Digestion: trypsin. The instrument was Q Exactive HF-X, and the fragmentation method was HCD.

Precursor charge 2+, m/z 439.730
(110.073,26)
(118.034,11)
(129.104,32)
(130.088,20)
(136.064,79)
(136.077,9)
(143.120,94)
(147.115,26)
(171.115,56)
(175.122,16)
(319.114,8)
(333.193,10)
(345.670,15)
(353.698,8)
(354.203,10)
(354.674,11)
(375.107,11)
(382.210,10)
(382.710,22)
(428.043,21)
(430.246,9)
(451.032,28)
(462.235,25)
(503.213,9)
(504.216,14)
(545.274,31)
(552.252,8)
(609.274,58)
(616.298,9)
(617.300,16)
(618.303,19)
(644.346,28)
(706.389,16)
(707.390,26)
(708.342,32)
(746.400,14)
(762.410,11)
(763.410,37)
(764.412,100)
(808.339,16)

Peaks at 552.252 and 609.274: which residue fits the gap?
For a gap of 57.022, the match is glycine (G), with residue mass 57.021.

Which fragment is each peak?
175.122 -> y1 +R, 552.252 -> y4 +TM[Oxidation]E, 609.274 -> y5 +G, 708.342 -> y6 +V, 354.674 -> y6 2+, 171.115 -> b2 +GI, 545.274 -> y5-CH4SO, 644.346 -> y6-CH4SO, 345.670 -> y6-H2O 2+, 143.120 -> a2

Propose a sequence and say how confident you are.
GIVGTM[Oxidation]ER
Certainty: 0.99
Other contenders: none in contention

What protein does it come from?
Threonine--tRNA ligase (thrS, A0AB35FYD6, Leuconostoc gelidum), residues 524 to 531; it is shared, with other genes numbering 1.

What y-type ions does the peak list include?
y1, y4, y5 and y6.

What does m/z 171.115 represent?
For m/z 171.115, the assignment is b2: the first 2 residues (GI), charge 1+.

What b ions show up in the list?
b2.